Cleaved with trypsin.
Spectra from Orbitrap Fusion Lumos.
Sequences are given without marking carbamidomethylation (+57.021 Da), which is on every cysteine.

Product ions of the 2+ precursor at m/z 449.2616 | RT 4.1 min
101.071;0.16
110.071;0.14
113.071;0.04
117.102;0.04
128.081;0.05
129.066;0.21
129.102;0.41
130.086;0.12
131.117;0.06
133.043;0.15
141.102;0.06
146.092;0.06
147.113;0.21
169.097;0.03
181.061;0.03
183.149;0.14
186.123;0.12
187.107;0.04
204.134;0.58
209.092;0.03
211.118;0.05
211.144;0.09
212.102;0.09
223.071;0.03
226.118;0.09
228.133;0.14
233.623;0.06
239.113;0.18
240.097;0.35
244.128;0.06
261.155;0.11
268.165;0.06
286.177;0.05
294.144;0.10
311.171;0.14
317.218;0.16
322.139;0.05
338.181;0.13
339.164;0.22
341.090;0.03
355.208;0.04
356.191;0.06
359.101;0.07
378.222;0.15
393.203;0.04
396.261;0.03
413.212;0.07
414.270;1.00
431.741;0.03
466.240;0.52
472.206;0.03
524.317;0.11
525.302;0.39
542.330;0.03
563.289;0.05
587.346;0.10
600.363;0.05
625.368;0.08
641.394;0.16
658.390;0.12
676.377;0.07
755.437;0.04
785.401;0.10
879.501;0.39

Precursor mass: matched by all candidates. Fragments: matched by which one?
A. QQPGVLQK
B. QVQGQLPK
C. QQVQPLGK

C: QQVQPLGK. Matching b and y ions: 2 for A, 5 for B and 7 for C.

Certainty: near certain
Fragment ions: y_1 (147.11), y_2 (204.13), y_3 (317.22), y_4 (414.27), y_5 (542.33), y_6 (641.39), b_3 (356.19), y_1-H2O (129.10), y_1-NH3 (130.09), y_2-H2O (186.12), y_2-NH3 (187.11), y_4-H2O (396.26), y_5-NH3 (525.30), b_2-H2O (239.11), b_2-NH3 (240.10), b_3-H2O (338.18), b_3-NH3 (339.16), b_4-H2O (466.24), b_5-H2O (563.29), b_6-H2O (676.38), a_1 (101.07), PL-CO internal (183.15), PL internal (211.14), QP internal (226.12), QV internal (228.13), PLG internal (268.17)